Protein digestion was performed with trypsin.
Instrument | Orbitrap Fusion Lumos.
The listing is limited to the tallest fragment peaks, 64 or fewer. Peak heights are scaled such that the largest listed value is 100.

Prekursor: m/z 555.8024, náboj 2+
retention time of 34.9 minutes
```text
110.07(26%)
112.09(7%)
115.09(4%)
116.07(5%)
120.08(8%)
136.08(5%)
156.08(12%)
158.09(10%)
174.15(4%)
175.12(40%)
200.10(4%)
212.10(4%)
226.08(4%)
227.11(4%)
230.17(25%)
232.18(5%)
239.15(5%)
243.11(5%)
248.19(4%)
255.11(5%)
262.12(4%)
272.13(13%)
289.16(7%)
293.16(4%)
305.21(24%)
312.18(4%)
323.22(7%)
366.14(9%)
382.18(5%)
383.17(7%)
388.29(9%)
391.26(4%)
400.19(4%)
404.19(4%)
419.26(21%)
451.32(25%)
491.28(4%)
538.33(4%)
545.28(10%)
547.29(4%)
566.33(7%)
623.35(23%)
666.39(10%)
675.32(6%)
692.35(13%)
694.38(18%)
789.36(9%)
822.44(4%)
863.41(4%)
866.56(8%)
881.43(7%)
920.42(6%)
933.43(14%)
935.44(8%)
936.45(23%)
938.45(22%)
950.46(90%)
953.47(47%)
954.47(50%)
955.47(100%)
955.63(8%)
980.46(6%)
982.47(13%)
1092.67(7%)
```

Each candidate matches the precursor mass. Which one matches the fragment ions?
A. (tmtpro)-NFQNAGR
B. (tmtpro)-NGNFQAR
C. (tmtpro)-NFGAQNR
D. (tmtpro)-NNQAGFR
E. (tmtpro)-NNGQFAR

Best fit: C

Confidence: firm
Marked peaks: y1 175.12; tag ion 305.21; b3 623.35; b1 419.26; b4 694.38; y2-NH3 272.13; y6 692.35; y5 545.28; y1-NH3 158.09; a4 666.39; immonium F 120.08; b2 566.33; immonium R-NH3 112.09; y2 289.16; y6-NH3 675.32; int FGAQ 404.19; y3-NH3 400.19; a2 538.33; p-NH3++ 547.29; b5 822.44; a1 391.26